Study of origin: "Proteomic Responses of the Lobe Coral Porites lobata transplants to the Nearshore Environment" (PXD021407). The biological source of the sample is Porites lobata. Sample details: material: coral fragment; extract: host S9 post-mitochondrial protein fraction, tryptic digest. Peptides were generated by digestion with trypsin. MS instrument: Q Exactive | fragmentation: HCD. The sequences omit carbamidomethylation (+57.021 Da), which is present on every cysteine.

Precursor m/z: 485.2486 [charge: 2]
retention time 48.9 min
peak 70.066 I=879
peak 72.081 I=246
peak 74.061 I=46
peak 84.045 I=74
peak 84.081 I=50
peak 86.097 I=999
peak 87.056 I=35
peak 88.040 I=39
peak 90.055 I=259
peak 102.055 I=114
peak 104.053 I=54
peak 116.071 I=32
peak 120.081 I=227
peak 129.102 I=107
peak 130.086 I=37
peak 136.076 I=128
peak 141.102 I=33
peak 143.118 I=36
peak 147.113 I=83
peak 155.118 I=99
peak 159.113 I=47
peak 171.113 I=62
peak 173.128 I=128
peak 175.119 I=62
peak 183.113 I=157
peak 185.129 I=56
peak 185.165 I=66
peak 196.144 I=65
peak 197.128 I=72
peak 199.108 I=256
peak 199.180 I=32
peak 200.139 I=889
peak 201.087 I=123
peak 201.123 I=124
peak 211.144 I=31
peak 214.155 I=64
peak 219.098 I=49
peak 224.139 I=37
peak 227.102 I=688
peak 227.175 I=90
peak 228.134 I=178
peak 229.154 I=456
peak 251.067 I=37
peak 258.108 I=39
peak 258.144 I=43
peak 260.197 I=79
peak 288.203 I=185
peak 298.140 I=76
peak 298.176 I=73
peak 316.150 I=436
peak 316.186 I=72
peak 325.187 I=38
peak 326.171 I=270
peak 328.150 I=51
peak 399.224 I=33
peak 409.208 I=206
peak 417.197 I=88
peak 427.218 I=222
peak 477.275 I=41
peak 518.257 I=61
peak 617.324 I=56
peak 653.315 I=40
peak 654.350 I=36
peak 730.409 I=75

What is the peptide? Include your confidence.
NLPEVTPEA (confidence 99%)

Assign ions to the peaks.
y1 = 90.06 | y2 = 219.10 | y3 = 316.15 | y4 = 417.20 | b2 = 228.13 | b3 = 325.19 | b6 = 654.35 | y2-H2O = 201.09 | y3-H2O = 298.14 | a1 = 87.06 | a2 = 200.14 | int(TP-CO) = 171.11 | int(VT-CO) = 173.13 | int(VT-H2O) = 183.11 | int(TP) = 199.11 | int(VT) = 201.12 | int(LP) = 211.14 | int(PE) = 227.10 | int(VTP) = 298.18 | int(PEV) = 326.17 | int(TPE) = 328.15 | int(PEVT) = 427.22 | int(PEVTPE) = 653.32 | P immonium = 70.07 | V immonium = 72.08 | T immonium = 74.06 | E-H2O immonium = 84.05 | L/I immonium = 86.10 | E immonium = 102.06

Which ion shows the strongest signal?
For m/z 86.097, the assignment is L/I immonium: the immonium ion of leucine or isoleucine.

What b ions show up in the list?
b2, b3 and b6.